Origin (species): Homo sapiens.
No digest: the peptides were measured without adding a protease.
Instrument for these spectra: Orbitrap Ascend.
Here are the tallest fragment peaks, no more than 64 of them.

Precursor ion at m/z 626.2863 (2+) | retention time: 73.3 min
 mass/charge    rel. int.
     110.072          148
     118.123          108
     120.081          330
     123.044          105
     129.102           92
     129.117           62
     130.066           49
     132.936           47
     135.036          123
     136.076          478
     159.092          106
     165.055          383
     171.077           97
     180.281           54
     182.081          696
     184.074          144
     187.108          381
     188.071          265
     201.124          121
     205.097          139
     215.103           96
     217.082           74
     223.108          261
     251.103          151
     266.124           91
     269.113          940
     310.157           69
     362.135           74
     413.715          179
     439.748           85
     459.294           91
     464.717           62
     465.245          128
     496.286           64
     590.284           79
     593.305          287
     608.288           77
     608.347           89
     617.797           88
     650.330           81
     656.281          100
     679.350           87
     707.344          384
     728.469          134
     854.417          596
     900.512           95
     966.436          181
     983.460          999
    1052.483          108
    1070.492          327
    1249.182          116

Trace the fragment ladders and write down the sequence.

The precursor has m/z 626.2863 and charge 2+, which gives a neutral mass of 1250.558 Da.

For the b series, read from the N-terminus and start from a proton (1.007):
b2 215.103: +214.096 = perhaps D + V (order unknown)
b4 465.245: +250.142 = perhaps H + L/I (order unknown)
b5 593.305: +128.060 = Q
b6 707.344: +114.039 = N
b7 854.417: +147.073 = F
b8 983.460: +129.043 = E
b9 1070.492: +87.032 = S
Subtracting water and the last b ion from MH+: 163.06 = Y

These singly charged ions give only part of the sequence: <gap 214.096><gap 250.142>QNFESY.

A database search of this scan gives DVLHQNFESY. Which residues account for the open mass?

214.096 = DV (calculated 214.095)
250.142 = LH (calculated 250.143)
Whole peptide: calculated 1250.557 Da, measured 1250.558.

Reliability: very strong, 99%
Matched peaks:
immonium H: 110.07
immonium F: 120.08
immonium Y: 136.08
y(1): 182.08
a(2): 187.11
b(2): 215.10
int(ES): 217.08
y(2)-H2O: 251.10
int(HQ): 266.12
y(2): 269.11
b(4): 465.25
b(5): 593.31
a(6): 679.35
b(6): 707.34
b(7): 854.42
b(8)-NH3: 966.44
b(8): 983.46
b(9)-H2O: 1052.48
b(9): 1070.49